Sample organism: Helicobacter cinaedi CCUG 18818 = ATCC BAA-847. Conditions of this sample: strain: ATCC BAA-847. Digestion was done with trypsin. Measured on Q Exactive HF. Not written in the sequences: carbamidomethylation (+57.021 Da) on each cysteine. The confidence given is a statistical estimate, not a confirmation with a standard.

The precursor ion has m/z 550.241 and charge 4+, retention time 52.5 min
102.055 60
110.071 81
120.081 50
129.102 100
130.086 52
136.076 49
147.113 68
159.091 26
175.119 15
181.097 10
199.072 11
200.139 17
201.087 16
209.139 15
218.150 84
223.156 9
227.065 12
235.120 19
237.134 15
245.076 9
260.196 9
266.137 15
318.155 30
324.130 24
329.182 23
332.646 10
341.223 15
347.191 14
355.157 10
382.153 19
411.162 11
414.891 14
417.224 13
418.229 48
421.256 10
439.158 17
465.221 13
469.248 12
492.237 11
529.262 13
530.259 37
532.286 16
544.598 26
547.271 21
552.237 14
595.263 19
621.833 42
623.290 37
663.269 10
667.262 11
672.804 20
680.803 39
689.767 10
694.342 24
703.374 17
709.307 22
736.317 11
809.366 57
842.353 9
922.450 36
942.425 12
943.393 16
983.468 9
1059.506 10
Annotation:
102.055  immonium E
110.071  immonium H
120.081  immonium F
129.102  y(1)-H2O
130.086  y(1)-NH3
147.113  y(1)
181.097  b(2)-CH4SO
200.139  y(2)-H2O
201.087  internal EA
209.139  internal HV-CO
218.150  y(2)
227.065  internal ED-H2O
235.120  internal PH
237.134  internal HV
245.076  internal ED
318.155  b(3)-CH4SO
324.130  internal GEH
329.182  y(3)-H2O
347.191  y(3)
355.157  b(6)^2
382.153  b(3)
411.162  b(7)-NH3^2
417.224  b(4)-CH4SO
418.229  y(4)
439.158  internal DGEH
465.221  internal HVNN
529.262  y(5)-H2O
530.259  y(9)^2
547.271  y(5)
595.263  b(5)
623.290  y(11)^2
680.803  y(12)^2
694.342  y(6)
709.307  b(6)
736.317  y(13)-H2O^2
809.366  y(7)
922.450  y(8)
1059.506  y(9)
Match: M[Oxidation]PHVNNEDGEHIDFEAEAK [0.99]
PTMs: oxidation on M1
Molecular formula: C92H136N26O35S
Monoisotopic mass: 2196.9382 Da
Intensity explained: 73%
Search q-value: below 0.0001
Precursor neutral mass: 2196.935 Da
Stretches of unproven order: M1-H3, V4-N5, G9-E10